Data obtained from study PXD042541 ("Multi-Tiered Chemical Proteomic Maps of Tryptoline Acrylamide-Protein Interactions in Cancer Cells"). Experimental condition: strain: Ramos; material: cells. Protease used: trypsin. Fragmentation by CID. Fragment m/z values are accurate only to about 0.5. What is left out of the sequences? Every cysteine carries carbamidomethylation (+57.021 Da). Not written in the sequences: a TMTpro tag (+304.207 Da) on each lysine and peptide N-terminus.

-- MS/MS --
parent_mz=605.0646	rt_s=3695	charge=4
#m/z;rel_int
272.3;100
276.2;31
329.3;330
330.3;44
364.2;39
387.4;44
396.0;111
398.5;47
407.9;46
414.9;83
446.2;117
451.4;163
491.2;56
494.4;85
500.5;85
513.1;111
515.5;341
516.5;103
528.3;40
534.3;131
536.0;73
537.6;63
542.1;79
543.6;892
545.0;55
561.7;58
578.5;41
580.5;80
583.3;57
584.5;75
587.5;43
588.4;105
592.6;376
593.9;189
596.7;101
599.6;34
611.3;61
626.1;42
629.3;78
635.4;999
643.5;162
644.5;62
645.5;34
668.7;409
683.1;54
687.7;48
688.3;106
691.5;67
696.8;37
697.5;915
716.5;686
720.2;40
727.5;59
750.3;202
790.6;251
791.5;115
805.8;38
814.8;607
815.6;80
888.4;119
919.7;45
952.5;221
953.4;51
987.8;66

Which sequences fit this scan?
1. RIPHTDPVDYEFQWGPR - 99%

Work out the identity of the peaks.
y2 272.3 | y3 329.3 | y4 515.5 | y5 643.5 | y6 790.6 | y7 919.7 | y8(2+) 542.1 | y9(2+) 599.6 | y11(2+) 697.5 | b6(2+) 513.1 | b9(2+) 668.7 | b9(3+) 446.2 | b10(2+) 750.3 | b10(3+) 500.5 | b11(2+) 814.8 | b11(3+) 543.6 | b12(2+) 888.4 | b12(3+) 592.6 | b13(2+) 952.5 | b13(3+) 635.4 | b15(3+) 716.5 | y6(2+) or b4-H2O(2+) 396.0 | y4 isotope 516.5 | y5 isotope 644.5 | y6 isotope 791.5

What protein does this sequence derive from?
Non-structural maintenance of chromosomes element 3 homolog (NSMCE3, Q96MG7), residues 237 to 253.

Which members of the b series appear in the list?
b6, b9, b10, b11, b12, b13 and b15.

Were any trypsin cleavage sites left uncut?
1 in total, after R1.

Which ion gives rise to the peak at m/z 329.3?
m/z 329.3 is due to y3, that is, the last 3 residues (GPR), charge 1+.